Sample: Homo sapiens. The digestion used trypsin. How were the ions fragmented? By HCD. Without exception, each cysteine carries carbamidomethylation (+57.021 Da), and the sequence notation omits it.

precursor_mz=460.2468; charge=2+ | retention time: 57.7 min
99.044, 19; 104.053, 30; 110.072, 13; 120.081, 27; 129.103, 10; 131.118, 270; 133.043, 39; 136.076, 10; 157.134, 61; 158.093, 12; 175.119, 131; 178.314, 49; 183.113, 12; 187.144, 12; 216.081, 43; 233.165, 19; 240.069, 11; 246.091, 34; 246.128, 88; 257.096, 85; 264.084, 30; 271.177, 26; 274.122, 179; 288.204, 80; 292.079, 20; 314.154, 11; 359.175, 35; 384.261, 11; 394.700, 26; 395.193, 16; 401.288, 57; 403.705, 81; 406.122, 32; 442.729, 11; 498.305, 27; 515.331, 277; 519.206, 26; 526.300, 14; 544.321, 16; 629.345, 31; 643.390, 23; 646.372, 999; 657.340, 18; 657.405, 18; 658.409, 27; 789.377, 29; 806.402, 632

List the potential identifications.
AAMMNLLR
Certainty: 0.99

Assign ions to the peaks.
104.05  M immonium
158.09  y1-NH3+
175.12  y1+
246.09  int. MN
246.13  a3+
271.18  y2-NH3+
274.12  b3+
288.20  y2+
359.18  int. MNL
384.26  y3-NH3+
401.29  y3+
498.31  y4-NH3+
515.33  y4+
519.21  b5+
629.35  y5-NH3+
646.37  y5+

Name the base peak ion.
m/z 646.372 corresponds to y5+, i.e. the last 5 residues (MNLLR), charge 1+.

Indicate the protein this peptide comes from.
Inhibitor of nuclear factor kappa-B kinase subunit beta (IKBKB, O14920), residues 453 to 460.

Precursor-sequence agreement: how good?
A theoretical m/z of 460.2462 puts the error at +1.2 ppm.

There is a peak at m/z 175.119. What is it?
The ion y1+ gives the peak at m/z 175.119; it corresponds to the last residue (R), charge 1+.